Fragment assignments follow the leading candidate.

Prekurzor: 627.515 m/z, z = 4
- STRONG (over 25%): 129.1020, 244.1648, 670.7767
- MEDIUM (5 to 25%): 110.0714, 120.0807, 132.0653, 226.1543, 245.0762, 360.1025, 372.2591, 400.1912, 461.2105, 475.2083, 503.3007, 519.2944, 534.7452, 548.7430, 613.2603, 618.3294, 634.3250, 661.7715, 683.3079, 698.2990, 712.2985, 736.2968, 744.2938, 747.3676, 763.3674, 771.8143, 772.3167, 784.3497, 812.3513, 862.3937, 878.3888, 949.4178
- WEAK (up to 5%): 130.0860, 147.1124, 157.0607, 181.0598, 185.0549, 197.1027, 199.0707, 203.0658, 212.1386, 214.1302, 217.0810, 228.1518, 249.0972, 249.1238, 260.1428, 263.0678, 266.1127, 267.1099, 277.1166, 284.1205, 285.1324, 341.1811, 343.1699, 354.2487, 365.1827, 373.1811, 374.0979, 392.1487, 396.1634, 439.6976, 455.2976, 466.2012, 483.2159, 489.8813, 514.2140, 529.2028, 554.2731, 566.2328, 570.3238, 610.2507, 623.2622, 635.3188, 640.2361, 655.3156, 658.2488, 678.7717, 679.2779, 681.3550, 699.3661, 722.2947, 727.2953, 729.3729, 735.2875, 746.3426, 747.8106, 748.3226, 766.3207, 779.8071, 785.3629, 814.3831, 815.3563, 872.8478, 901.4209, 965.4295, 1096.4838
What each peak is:
  147.11 y1 +K
  244.16 y2 +P
  372.26 y3 +K
  519.29 y4 +M(ox)
  634.33 y5 +D
  763.37 y6 +E
  878.39 y7 +D
  439.70 y7++
  965.43 y8 +S
  483.22 y8++
  722.29 y19+++
  214.13 b2 +GR
  343.17 b3 +E
  400.19 b4 +G
  249.12 b5++ +P
  554.27 b6 +G
  683.31 b7 +E
  812.35 b8 +E
  949.42 b9 +H
  475.21 b9++
  1096.48 b10 +F
  548.74 b10++
  613.26 b11++ +E
  670.78 b12++ +D
  736.30 b13++ +M
  771.81 b14++ +A
  872.85 b16++ +SD
  129.10 y1-H2O
  130.09 y1-NH3
  226.15 y2-H2O
  354.25 y3-H2O
  455.30 y4-CH4SO
  570.32 y5-CH4SO
  699.37 y6-CH4SO
  746.34 y6-NH3
  373.18 y6-H2O++
  901.42 y8-CH4SO
  197.10 b2-NH3
  466.20 b9-H2O++
  661.77 b12-H2O++
  727.30 b13-H2O++
  655.32 a7
  623.26 precursor-NH3++++
  185.05 int SD-H2O
  203.07 int SD
  217.08 int ED-CO
  245.08 int ED
  249.10 int EH-H2O
  263.07 int DM(ox)
  267.11 int EH
  277.12 int FE
  285.13 int HF
  360.10 int DED
  529.20 int HFED
  110.07 immonium H
  120.08 immonium F
  772.32 b14++ M+1
Top candidate: GREGPGEEHFEDMASDEDM(ox)KPK
Confidence in the match: secure, 99%
Mods: oxidation on M19; Calculated monoisotopic mass: 2506.0377 Da; Matched intensity: 72%; Cleavages seen: 20 of 21; Protein match: AT-rich interactive domain-containing protein 3A (ARID3A, Q99856); Location: 105-126; Taxon: Homo sapiens; Neutral mass: 2506.031 Da

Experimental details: Source species: Homo sapiens. Digestion enzyme: trypsin. Method used for fragmentation: HCD.